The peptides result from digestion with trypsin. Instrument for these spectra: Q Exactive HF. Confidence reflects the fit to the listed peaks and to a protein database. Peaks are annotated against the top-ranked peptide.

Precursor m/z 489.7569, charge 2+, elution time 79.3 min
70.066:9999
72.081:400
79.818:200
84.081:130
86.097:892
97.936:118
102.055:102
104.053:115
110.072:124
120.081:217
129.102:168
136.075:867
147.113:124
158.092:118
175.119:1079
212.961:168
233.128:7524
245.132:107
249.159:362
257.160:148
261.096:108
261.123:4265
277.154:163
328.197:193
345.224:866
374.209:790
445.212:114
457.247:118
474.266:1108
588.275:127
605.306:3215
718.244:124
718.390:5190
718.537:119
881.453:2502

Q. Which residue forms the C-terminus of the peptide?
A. Residue: arginine (R).

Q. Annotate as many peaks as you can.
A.
- 175.119: y1 +R
- 345.224: y3 +AV
- 474.266: y4 +E
- 605.306: y5 +M
- 718.390: y6 +L
- 881.453: y7 +Y
- 261.123: b2 +PY
- 374.209: b3 +L
- 158.092: y1-NH3
- 257.160: y2-NH3
- 328.197: y3-NH3
- 588.275: y5-NH3
- 233.128: a2
- 245.132: internal LM
- 249.159: internal YL-CO
- 277.154: internal YL
- 445.212: internal LMEA
- 70.066: P immonium
- 72.081: V immonium
- 86.097: L/I immonium
- 102.055: E immonium
- 104.053: M immonium
- 136.075: Y immonium

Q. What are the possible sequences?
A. {"PYLMEAVR": 0.99}